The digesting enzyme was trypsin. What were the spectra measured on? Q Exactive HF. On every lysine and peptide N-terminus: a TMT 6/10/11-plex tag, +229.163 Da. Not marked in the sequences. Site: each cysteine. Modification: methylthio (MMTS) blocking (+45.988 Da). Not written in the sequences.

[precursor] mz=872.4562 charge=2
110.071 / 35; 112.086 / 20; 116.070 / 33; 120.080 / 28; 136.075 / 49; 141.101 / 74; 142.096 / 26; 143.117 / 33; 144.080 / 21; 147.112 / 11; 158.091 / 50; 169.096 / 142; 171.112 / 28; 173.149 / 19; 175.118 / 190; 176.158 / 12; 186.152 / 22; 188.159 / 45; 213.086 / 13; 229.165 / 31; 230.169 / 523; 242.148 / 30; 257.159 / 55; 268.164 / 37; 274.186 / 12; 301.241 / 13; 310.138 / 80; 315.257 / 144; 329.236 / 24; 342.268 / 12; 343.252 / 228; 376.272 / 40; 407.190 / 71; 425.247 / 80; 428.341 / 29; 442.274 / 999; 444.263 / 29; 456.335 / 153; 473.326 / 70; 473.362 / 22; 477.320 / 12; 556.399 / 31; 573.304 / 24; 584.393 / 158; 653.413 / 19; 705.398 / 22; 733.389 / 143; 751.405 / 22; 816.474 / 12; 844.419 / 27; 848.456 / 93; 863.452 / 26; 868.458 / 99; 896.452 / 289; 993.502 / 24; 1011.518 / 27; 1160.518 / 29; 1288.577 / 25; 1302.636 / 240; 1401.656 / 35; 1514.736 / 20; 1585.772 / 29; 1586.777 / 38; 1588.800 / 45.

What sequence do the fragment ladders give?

Precursor m/z 872.4562, charge 2+, neutral mass 1742.898 Da.

Stepping through the y ions from the C-terminus, beginning from water plus a proton (19.018):
y1 175.118: +156.100 = R
y2 274.186: +99.068 = V
y4 442.274: +168.088 = a gap (could be A + P, in either order)
y? 751.405: +309.131 = a gap of unknown composition
y? 848.456: +97.051 = P
y? 1011.518: +163.062 = Y
y? 1160.518: +149.000 = C(+45.99)
y? 1288.577: +128.059 = Q
y? 1401.656: +113.079 = L/I
From the final y ion to the full peptide (MH+): 342.25 = L/I with the terminal +229.16

b-ion series, N-terminus onward, starting at 1.007 (a proton):
b1 343.252: +342.245 = L/I with the terminal +229.16
b2 456.335: +113.083 = L/I
b3 584.393: +128.058 = Q
b4 733.389: +148.996 = C(+45.99)
b5 896.452: +163.063 = Y
b6 993.502: +97.050 = P
b? 1302.636: +309.134 = a gap of unknown composition

Partial sequence: LLQCYP[gap 309.134][gap 168.088]VR. Mass does not tell L from I, so L stands for either.

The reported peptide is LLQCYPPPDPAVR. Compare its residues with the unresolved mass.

309.134 Da is PPD, whose residues add up to 309.132.
168.088 Da is PA, whose residues add up to 168.090.
Whole peptide: calculated 1742.905 Da, measured 1742.898.

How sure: confident
Peak labels:
ion	m/z
immonium R-NH3	112.09
immonium Y	136.08
internal PA-CO	141.10
internal AV-CO	143.12
y(1)-NH3	158.09
internal PA	169.10
internal AV	171.11
y(1)	175.12
internal PD	213.09
cleaved tag	230.17
internal LQ	242.15
y(2)-NH3	257.16
internal PAV	268.16
y(2)	274.19
internal PPD	310.14
a(1)	315.26
b(1)	343.25
internal PPPD	407.19
y(4)-NH3	425.25
a(2)	428.34
y(4)	442.27
b(2)	456.34
a(3)	556.40
b(3)	584.39
a(4)	705.40
b(4)	733.39
y(7)	751.41
y(8)	848.46
precursor-H2O^2+	863.45
a(5)	868.46
b(5)	896.45
b(6)	993.50
y(9)	1011.52
y(10)	1160.52
y(11)	1288.58
b(9)	1302.64
y(12)	1401.66